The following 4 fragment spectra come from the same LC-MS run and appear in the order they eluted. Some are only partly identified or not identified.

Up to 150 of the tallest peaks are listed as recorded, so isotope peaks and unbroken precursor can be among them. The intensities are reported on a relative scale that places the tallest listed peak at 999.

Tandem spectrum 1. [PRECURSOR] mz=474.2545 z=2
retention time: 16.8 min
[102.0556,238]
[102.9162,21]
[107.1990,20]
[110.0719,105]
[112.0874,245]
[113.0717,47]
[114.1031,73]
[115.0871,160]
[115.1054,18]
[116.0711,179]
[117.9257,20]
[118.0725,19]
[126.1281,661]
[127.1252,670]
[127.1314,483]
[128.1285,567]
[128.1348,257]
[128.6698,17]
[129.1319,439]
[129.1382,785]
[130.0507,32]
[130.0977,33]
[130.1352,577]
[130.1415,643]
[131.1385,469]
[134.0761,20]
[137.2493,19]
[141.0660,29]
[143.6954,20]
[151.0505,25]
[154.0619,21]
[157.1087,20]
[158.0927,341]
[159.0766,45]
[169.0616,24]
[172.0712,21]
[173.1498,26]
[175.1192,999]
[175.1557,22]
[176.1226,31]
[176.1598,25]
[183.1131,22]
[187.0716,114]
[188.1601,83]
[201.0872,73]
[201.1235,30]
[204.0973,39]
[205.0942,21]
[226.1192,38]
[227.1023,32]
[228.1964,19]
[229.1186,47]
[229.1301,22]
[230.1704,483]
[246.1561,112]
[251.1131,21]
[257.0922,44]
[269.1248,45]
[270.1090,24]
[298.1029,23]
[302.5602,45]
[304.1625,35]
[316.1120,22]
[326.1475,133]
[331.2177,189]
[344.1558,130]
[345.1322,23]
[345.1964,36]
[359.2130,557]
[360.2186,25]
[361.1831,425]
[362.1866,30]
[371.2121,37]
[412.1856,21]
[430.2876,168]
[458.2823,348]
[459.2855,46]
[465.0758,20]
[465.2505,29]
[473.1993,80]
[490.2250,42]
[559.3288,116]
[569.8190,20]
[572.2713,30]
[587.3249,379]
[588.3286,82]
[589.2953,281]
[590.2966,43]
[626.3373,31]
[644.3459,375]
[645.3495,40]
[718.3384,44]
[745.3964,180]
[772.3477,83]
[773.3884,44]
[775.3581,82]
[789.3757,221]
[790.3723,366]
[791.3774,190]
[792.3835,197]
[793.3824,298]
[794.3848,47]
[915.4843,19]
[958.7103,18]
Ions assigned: no ion series assigned
Potential peptides: no confident match

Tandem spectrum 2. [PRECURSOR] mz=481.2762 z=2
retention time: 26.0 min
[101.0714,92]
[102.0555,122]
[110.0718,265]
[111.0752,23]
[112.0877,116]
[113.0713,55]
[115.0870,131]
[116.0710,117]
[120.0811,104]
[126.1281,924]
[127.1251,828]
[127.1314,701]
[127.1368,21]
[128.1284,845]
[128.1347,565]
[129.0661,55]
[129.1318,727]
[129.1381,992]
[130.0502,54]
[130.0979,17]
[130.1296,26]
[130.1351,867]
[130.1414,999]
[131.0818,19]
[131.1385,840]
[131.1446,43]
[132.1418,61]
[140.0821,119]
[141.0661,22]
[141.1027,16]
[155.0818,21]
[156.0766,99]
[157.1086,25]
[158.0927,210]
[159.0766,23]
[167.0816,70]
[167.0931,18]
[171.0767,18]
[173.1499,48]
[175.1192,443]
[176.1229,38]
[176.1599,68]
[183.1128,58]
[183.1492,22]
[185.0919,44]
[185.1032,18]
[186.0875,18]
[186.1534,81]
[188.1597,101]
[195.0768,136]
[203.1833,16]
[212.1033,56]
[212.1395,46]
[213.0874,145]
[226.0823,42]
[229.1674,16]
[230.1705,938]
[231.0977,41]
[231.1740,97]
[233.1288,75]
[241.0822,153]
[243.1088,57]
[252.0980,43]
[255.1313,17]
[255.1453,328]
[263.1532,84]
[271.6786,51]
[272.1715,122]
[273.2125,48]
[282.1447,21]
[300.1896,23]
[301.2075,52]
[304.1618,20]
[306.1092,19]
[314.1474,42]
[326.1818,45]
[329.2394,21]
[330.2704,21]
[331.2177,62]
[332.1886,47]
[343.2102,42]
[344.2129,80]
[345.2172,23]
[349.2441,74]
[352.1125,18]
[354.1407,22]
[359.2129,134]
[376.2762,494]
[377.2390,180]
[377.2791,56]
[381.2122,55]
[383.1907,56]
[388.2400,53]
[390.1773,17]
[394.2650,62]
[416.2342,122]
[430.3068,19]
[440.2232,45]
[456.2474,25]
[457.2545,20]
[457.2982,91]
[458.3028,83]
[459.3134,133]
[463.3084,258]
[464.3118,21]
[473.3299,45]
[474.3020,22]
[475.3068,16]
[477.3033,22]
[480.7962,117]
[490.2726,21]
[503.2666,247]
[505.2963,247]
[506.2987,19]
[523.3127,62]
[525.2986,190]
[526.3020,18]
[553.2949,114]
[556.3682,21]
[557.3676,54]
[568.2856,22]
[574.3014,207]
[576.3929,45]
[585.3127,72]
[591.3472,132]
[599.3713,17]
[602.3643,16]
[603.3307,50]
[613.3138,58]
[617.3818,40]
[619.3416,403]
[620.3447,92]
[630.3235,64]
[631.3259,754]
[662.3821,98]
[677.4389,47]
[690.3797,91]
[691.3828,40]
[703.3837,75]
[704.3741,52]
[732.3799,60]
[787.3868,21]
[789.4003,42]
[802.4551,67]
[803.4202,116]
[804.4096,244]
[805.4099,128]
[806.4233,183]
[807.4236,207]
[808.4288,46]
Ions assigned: no ion series assigned
Potential peptides: none found

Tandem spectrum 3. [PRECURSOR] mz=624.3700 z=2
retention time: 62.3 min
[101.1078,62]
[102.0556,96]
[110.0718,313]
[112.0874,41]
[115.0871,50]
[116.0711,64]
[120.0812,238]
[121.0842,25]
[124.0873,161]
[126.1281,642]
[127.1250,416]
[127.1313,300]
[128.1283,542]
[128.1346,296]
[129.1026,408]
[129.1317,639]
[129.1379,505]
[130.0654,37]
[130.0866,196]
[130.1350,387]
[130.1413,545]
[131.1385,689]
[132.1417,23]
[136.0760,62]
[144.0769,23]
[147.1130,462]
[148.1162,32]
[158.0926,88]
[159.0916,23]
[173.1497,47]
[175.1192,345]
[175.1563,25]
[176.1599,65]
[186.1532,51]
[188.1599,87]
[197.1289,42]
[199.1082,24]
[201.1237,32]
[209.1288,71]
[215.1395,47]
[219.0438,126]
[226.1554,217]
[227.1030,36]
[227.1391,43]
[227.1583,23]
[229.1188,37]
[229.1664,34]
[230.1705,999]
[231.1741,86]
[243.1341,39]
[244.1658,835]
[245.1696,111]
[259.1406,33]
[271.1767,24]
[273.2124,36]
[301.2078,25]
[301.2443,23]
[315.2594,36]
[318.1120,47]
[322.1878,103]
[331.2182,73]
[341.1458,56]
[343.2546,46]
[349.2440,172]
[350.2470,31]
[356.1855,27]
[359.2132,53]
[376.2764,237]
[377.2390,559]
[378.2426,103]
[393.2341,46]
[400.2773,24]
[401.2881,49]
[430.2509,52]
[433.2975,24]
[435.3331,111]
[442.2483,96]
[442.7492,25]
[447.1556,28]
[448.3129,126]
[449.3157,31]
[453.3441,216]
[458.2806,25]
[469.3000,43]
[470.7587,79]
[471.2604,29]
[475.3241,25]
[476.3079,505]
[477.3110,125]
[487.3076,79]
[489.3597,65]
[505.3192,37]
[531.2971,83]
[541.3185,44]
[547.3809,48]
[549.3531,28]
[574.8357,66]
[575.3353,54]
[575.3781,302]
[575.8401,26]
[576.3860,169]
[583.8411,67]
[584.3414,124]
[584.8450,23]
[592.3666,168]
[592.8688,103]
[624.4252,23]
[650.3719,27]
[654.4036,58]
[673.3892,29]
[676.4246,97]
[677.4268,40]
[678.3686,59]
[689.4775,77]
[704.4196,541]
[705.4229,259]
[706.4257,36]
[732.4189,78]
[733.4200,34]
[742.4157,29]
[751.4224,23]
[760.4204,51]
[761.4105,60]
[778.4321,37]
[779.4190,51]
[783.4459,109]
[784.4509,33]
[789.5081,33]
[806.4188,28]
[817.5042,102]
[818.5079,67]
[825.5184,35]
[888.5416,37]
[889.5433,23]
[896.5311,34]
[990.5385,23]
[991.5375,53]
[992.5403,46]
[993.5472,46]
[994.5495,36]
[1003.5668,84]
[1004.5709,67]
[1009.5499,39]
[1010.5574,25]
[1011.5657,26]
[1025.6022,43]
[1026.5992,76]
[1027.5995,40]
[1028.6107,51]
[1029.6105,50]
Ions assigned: 102.0556 (immonium E), 112.0874 (immonium R-NH3), 120.0812 (immonium F), 121.0842 (immonium F 13C), 126.1281 (reporter ion), 127.1250 (reporter ion), 127.1313 (reporter ion), 128.1283 (reporter ion), 128.1346 (reporter ion), 129.1317 (reporter ion), 129.1379 (reporter ion), 130.1350 (reporter ion), 130.1413 (reporter ion), 131.1385 (reporter ion), 132.1417 (reporter ion 13C), 158.0926 (y(1)-NH3), 175.1192 (y(1)), 230.1705 (intact tag), 231.1741 (intact tag 13C), 349.2440 (a(1)), 350.2470 (a(1) 13C), 377.2390 (b(1)), 378.2426 (b(1) 13C), 448.3129 (a(2)), 449.3157 (a(2) 13C), 476.3079 (b(2)), 477.3110 (b(2) 13C), 547.3809 (a(3)), 575.3781 (b(3)), 576.3860 (b(3) 13C), 676.4246 (a(4)), 677.4268 (a(4) 13C), 704.4196 (b(4)), 705.4229 (b(4) 13C), 706.4257 (b(4) 13C2), 789.5081 (a(5)), 817.5042 (b(5)), 818.5079 (b(5) 13C)
Potential peptides: {"(tmt)-FVVELQQR": 0.65, "something else": 0.35}

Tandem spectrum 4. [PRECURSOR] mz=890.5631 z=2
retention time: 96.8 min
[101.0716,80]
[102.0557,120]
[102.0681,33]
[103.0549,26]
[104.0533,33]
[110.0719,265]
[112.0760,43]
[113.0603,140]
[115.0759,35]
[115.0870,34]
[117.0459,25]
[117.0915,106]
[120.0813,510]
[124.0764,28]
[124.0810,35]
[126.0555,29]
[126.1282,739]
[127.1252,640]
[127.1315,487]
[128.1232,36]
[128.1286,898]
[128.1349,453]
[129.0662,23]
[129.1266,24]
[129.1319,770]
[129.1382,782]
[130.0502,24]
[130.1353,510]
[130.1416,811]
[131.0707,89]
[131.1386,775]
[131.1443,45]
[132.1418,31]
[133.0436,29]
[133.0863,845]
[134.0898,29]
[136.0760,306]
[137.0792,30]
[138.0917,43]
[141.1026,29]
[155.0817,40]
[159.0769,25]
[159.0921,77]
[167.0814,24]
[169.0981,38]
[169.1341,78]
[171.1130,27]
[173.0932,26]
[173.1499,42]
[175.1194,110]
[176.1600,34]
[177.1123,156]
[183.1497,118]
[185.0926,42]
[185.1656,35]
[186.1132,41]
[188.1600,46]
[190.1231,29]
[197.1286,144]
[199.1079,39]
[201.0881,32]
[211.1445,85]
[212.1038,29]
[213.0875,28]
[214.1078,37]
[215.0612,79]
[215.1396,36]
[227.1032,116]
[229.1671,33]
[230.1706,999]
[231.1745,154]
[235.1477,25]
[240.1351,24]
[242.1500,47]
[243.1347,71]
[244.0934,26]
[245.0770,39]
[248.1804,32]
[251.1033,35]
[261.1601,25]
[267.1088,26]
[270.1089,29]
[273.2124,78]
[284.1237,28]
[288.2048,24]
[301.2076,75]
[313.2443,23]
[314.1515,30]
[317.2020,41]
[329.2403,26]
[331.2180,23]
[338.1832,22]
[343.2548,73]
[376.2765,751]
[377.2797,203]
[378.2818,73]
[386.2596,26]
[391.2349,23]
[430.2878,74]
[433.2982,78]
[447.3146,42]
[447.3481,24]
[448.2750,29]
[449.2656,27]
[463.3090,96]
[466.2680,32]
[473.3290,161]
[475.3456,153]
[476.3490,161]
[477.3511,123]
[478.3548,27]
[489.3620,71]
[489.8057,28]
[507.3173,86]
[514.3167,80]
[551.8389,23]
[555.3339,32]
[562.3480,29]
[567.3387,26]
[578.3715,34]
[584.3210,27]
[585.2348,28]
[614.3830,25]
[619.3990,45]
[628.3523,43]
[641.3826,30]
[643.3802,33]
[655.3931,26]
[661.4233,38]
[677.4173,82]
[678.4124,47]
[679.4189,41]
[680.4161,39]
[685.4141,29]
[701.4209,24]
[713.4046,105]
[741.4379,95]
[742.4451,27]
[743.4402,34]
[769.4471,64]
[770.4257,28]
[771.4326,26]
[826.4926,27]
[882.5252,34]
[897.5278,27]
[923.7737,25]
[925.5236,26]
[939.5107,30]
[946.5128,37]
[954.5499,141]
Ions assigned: no ion series assigned
Potential peptides: unassigned

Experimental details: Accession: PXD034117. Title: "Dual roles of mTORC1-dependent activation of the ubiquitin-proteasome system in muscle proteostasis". The sample was taken from Mus musculus. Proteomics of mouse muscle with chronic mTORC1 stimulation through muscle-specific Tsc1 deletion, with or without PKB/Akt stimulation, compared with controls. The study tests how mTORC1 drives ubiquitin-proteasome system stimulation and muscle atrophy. enzyme=trypsin. Spectrometer: Q Exactive HF.